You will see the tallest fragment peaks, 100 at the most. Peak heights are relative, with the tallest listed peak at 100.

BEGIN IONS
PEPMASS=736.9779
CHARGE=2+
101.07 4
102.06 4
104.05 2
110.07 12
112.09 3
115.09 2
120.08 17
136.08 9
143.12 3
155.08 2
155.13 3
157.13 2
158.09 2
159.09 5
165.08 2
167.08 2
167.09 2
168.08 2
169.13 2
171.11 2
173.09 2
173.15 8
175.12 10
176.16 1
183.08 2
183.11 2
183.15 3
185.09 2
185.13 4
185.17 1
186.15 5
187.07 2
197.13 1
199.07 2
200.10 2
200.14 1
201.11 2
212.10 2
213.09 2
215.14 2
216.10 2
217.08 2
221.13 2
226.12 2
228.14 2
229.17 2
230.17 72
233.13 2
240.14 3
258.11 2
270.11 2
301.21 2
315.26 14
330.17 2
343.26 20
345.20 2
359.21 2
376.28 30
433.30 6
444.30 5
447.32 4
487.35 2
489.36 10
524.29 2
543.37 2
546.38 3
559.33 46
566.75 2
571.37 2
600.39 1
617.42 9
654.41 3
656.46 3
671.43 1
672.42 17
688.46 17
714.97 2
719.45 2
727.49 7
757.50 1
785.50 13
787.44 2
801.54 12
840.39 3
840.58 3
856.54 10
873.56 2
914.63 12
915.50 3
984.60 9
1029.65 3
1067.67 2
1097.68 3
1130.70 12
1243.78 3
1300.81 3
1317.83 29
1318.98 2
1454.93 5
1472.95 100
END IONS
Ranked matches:
* (+229.16)-ITDIIAQLK(+229.16) (0.99)
Modified residues: a TMT 6/10/11-plex tag on the N-terminus and a TMT 6/10/11-plex tag on K9; Error: +2.2 ppm; Matched intensity: 63%; Bonds covered: 8 of 8; Species: Cupriavidus necator; Neutral mass: 1471.941 Da; Stretches of unproven order: none
Peak labels: 101.07 imm Q; 230.17 intact tag; 315.26 a1; 330.17 internal-TDI; 343.26 b1; 376.28 y1; 444.30 b2; 489.36 y2; 559.33 b3; 600.39 y3-NH3; 617.42 y3; 654.41 b4-H2O; 671.43 y4-NH3; 672.42 b4; 688.46 y4; 757.50 a5; 785.50 b5; 801.54 y5; 856.54 b6; 914.63 y6; 984.60 b7; 1029.65 y7; 1097.68 b8; 1130.70 y8; 1472.95 prec

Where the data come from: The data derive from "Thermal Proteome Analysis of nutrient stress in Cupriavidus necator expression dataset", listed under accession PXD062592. Sample source (organism): Cupriavidus necator H16. Recorded for this sample: strain: H16; material: cells. The proteins were cleaved with trypsin. The data come from Q Exactive. Note that fragments of known charge are reported as if singly charged.